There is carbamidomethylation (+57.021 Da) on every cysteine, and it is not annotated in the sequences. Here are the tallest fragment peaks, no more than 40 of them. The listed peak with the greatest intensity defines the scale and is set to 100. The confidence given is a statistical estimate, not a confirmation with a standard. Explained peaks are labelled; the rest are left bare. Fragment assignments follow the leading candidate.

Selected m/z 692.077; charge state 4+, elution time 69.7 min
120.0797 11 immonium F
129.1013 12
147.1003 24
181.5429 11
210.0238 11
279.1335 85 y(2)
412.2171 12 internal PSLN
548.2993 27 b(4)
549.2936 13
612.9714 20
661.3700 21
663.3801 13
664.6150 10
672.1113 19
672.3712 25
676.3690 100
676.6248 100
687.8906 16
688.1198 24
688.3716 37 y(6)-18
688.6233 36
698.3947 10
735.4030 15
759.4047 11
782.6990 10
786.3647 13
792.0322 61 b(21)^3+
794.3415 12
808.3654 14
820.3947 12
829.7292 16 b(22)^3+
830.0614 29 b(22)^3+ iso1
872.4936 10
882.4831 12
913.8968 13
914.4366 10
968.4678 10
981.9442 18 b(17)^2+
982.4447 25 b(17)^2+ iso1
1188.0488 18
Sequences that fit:
1. RFPFIGEDDNDDGHPLHPSLNIPY (60%)
2. something unlisted (40%)

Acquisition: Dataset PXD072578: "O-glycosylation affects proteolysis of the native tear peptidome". The sample analysed here came from Homo sapiens. Recorded for this sample: material: tear fluid; extract: endogenous peptides (10 kDa filtrate). No enzymatic digestion preceded the measurement of these peptides. The mass spectrometer used was Orbitrap Eclipse, with HCD as the fragmentation method.